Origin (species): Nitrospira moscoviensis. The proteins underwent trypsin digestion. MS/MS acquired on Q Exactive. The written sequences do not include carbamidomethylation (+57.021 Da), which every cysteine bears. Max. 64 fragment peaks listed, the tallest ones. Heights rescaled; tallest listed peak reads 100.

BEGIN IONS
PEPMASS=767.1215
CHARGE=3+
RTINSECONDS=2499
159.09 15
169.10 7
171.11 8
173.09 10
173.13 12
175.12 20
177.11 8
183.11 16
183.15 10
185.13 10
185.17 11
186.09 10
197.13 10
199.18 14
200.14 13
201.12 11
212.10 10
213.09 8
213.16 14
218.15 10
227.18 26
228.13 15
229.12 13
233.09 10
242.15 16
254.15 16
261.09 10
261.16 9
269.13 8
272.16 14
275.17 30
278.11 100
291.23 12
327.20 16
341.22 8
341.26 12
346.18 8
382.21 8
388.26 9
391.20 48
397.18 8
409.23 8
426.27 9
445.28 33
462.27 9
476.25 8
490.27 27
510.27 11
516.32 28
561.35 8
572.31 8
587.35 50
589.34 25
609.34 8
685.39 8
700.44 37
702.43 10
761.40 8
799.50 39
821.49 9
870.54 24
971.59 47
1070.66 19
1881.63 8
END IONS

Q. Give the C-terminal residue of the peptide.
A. Lysine, symbol K.

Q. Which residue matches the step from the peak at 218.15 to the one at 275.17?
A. The step is 57.02; glycine (G) has residue mass 57.02 and matches it.

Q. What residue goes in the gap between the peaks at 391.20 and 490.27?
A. The gap comes to 99.07. The residue that fits is valine (V), residue mass 99.07.

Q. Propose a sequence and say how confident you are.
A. YNIVVIGAGTAGLVTAVIAAGLGAK
Estimated probability: 99%

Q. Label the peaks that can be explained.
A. 171.11 -> int(IG); 173.09 -> int(TA); 185.13 -> int(IA); 185.17 -> int(IV-CO); 186.09 -> int(GAG); 200.14 -> y2-H2O; 201.12 -> y2-NH3; 213.16 -> int(IV); 218.15 -> y2; 228.13 -> int(NI); 242.15 -> int(IGA); 254.15 -> int(VTA-H2O); 261.09 -> b2-NH3; 272.16 -> int(VTA); 275.17 -> y3; 278.11 -> b2; 327.20 -> int(NIV); 341.22 -> int(VIGA); 388.26 -> y4; 391.20 -> b3; 426.27 -> int(NIVV); 462.27 -> a4; 490.27 -> b4; 516.32 -> y6; 572.31 -> b5-NH3; 587.35 -> y7; 589.34 -> b5; 685.39 -> b6-NH3; 700.44 -> y8; 799.50 -> y9; 870.54 -> y10; 971.59 -> y11; 1070.66 -> y12

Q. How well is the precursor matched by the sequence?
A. We calculate m/z 767.1176, so the error is +5.0 ppm.

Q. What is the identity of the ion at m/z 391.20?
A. The signal at m/z 391.20 corresponds to b3, namely the first 3 residues (YNI), charge 1+.

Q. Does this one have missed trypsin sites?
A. It has none.

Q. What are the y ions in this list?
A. y2, y3, y4, y6, y7, y8, y9, y10, y11 and y12.